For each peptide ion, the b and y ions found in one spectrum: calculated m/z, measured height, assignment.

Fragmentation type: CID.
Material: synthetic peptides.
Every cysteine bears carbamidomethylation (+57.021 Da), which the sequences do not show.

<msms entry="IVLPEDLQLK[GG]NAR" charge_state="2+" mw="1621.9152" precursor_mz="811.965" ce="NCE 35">
<mz>326.2438 360.1990 602.3369 649.3466 667.3661 705.8886 715.4210 755.4229 780.4502 843.4796 908.5088 956.5636 1021.5928 1071.5906 1200.6332 1263.7307 1297.6859 1410.7699</mz>
<intensity>2 4 6 100 2 48 5 5 3 6 2 4 3 3 1 2 18 1</intensity>
<label>"b3" "y3" "y4" "y10++" "b6" "y11++" "y5" "y12++" "b7" "y6" "b8" "y7" "b9" "y8" "y9" "b10" "y10" "y11"</label>
</msms>

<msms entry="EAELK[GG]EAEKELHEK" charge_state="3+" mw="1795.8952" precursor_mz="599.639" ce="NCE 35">
<mz>276.1554 328.1741 330.1296 392.2216 413.2143 443.2137 456.7429 492.2614 507.7405 526.2984 556.7828 571.7880 655.3409 677.8517 685.3515 734.3937 761.3808 783.4359 798.9150 825.9021</mz>
<intensity>5 1 1 11 6 2 4 20 5 8 65 1 8 100 1 32 3 3 21 18</intensity>
<label>"y2" "y5++" "b3" "y6++" "y3" "b4" "y7++" "y8++" "b8++" "y4" "y9++" "b9++" "y5" "y10++" "b5" "y11++" "b12++" "y6" "y12++" "b13++"</label>
</msms>

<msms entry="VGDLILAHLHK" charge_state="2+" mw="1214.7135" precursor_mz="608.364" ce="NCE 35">
<mz>272.1241 284.1717 359.7216 385.2082 397.2558 410.2398 416.2636 466.7818 472.8056 498.2922 530.3191 534.3147 535.3113 558.8298 611.3763 682.4134 718.4359 819.4723 831.5200 932.5564 944.6040 1059.6310 1069.6152</mz>
<intensity>24 17 3 25 16 2 9 2 30 28 15 36 27 71 2 12 100 25 38 27 10 3 39</intensity>
<label>"b3" "y2" "y6++" "b4" "y3" "b8++" "y7++" "b9++" "y8++" "b5" "y9++" "y4" "b10++" "y10++" "b6" "b7" "y6" "b8" "y7" "b9" "y8" "y9" "b10"</label>
</msms>

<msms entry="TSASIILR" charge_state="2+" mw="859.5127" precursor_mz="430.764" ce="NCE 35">
<mz>175.1190 189.0870 257.6892 260.1241 288.2030 336.7238 347.1561 380.2398 401.2871 460.2402 514.3712 573.3243 601.4032 672.4403 686.4083 759.4723</mz>
<intensity>10 35 2 5 15 5 11 3 53 11 25 7 49 100 4 6</intensity>
<label>"y1" "b2" "y4++" "b3" "y2" "y6++" "b4" "y7++" "y3" "b5" "y4" "b6" "y5" "y6" "b7" "y7"</label>
</msms>

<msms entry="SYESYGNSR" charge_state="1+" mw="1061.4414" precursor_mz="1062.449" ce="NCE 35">
<mz>380.1452 433.2154 467.1772 596.2787 630.2406 683.3107 801.3050 812.3533 888.3370 975.4166</mz>
<intensity>2 3 1 8 1 100 2 3 4 4</intensity>
<label>"b3" "y4" "b4" "y5" "b5" "y6" "b7" "y7" "b8" "y8"</label>
</msms>